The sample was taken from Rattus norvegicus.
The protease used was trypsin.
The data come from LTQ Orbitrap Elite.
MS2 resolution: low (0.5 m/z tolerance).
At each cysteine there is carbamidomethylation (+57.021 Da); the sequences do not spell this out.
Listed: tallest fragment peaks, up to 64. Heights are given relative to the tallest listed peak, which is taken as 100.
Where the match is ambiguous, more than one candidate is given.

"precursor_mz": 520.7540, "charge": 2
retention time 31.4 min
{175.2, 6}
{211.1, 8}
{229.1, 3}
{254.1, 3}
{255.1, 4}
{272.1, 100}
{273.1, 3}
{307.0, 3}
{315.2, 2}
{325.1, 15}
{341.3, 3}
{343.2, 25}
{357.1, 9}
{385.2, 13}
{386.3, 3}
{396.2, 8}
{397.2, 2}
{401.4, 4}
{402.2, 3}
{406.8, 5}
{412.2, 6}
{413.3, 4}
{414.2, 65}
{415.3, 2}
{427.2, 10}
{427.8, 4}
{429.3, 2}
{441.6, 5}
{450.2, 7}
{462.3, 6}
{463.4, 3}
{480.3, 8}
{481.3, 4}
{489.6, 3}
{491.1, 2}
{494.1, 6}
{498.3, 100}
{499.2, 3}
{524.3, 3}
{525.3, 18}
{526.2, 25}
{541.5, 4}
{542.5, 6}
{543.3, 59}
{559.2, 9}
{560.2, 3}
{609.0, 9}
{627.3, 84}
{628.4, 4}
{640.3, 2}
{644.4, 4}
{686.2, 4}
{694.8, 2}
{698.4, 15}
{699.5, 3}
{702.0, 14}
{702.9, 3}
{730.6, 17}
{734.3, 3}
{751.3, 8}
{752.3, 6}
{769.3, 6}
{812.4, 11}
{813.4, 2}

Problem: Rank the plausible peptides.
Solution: [Formyl]-ISNAEPEPR [fairly confident]

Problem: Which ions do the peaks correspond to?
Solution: 175.2 y1 | 211.1 b2-H2O | 229.1 b2 | 255.1 y2-NH3 | 272.1 y2 | 315.2 a3 | 325.1 b3-H2O | 343.2 b3 | 396.2 b4-H2O | 401.4 y3 | 414.2 b4 | 415.3 b4 isotope | 480.3 y4-H2O | 498.3 y4 | 499.2 y4 isotope | 525.3 b5-H2O | 526.2 b5-NH3 | 543.3 b5 | 627.3 y5 | 628.4 y5 isotope | 640.3 b6 | 698.4 y6 | 699.5 y6 isotope | 751.3 b7-H2O | 769.3 b7 | 812.4 y7 | 813.4 y7 isotope

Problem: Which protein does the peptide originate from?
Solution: Septin-8 (Septin8, B0BNF1), residues 9 to 17.